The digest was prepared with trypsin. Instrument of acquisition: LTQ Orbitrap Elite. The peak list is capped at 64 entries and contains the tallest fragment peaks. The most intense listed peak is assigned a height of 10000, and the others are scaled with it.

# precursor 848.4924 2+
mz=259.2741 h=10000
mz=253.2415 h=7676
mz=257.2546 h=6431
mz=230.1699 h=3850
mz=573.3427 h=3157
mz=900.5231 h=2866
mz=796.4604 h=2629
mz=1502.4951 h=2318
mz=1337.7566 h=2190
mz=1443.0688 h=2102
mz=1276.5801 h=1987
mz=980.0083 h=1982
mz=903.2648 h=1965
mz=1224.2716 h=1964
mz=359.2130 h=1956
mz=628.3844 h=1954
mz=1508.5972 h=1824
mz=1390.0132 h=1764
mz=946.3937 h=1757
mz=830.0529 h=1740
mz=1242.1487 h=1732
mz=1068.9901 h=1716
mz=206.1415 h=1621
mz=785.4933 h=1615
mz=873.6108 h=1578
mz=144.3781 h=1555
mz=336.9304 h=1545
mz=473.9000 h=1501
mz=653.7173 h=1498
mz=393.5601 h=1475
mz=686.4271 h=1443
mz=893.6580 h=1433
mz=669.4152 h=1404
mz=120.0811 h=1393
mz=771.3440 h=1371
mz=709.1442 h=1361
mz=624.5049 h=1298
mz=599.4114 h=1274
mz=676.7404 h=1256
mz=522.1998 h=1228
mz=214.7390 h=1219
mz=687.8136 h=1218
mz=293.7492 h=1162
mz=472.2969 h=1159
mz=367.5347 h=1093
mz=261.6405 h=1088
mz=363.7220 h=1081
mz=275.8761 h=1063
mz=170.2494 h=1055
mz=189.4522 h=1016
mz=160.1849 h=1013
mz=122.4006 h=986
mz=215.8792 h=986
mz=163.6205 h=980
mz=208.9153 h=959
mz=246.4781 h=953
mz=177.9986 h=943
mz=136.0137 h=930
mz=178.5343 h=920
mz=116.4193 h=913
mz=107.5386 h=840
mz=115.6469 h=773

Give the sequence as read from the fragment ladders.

The precursor has m/z 848.4924 and charge 2+, which gives a neutral mass of 1694.970 Da.

Reading the b ions from the N-terminus, with a proton (1.007) as the start:
b1 359.2130: +358.2057 = E with the terminal +229.16
b2 472.2969: +113.0839 = L/I
b3 573.3427: +101.0458 = T
b4 686.4271: +113.0844 = L/I
b5 785.4933: +99.0662 = V
b6 900.5231: +115.0298 = D
From the final b ion to the whole peptide (MH+ minus water): 777.44 = a gap, left open

From these steps alone: (tmt)-ELTLVD[gap 777.44]. L stands for leucine or isoleucine, which have the same mass.

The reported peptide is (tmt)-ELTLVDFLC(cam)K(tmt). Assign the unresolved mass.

777.44 Da is FLC(cam)K(tmt), whose residues add up to 777.441.
Peptide mass: 1694.968 Da (calculated).

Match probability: 0.98
Fragment ions: 796.4604 -> y4+, 1337.7566 -> y9+, 359.2130 -> b1+, 472.2969 -> b2+, 573.3427 -> b3+, 686.4271 -> b4+, 785.4933 -> b5+, 900.5231 -> b6+, 120.0811 -> imm(F), 230.1699 -> intact tag